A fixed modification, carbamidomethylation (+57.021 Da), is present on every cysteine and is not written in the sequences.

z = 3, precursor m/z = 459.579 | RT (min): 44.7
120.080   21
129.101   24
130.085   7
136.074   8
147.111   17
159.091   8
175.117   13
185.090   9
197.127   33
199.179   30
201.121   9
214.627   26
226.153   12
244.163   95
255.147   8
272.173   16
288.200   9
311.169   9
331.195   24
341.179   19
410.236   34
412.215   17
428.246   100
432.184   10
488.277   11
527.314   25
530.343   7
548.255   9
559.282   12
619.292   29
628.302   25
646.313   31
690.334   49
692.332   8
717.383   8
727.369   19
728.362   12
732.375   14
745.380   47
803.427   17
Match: KTTPVTMKMDPK (90%)
Monoisotopic mass: 1375.7203 Da
Explained intensity: 44%
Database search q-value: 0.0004
Precursor neutral mass: 1375.715 Da
Labelled peaks: 129.101: y1-H2O | 130.085: y1-NH3 | 147.111: y1 | 214.627: b4 2+ | 226.153: y2-H2O | 244.163: y2 | 331.195: b3 | 341.179: y3-H2O | 410.236: b4-H2O | 428.246: b4 | 527.314: b5

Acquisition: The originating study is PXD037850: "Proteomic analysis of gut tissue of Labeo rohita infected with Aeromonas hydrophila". The biological material was derived from Labeo rohita. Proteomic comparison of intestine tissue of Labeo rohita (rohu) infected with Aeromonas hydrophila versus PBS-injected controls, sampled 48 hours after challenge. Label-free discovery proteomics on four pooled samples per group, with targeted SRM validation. The sample: material: intestine tissue; treatment: vehicle (PBS injection); time: 48 hours post infection. Cleavage enzyme: trypsin. Spectra from Orbitrap Fusion, fragmentation method HCD.